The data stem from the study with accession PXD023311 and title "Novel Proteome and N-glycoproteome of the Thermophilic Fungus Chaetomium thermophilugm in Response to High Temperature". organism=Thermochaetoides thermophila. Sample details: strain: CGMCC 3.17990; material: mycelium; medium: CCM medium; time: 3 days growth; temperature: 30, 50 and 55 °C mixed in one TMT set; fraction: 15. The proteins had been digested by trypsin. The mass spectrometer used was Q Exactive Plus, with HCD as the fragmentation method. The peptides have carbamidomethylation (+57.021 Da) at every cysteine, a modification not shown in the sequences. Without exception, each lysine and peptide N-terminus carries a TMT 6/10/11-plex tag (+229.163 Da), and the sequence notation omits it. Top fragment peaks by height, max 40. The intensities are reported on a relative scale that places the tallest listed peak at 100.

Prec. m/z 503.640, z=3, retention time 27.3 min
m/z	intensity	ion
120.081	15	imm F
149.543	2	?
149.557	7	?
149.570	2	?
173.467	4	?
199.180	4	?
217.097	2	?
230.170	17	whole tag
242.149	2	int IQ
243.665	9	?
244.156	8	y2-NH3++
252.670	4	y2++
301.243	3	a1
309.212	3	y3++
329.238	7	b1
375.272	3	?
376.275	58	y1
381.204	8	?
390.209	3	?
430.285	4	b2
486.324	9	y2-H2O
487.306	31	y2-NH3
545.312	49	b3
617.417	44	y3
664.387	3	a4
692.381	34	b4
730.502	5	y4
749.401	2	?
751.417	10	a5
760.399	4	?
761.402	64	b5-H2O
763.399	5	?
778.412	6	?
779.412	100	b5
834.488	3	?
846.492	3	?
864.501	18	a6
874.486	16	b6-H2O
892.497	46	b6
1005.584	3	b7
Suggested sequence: VTDFSLIQK
Confidence in the match: 99%
Mods: only the fixed ones | Calculated monoisotopic mass: 1507.9016 Da | Explained intensity: 89% | Cleavages seen: 8 of 8 | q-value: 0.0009 | Source protein: Dynamin-like GTPase MGM1, mitochondrial (MGM1, G0SGC7) | Observed mass: 1507.898 Da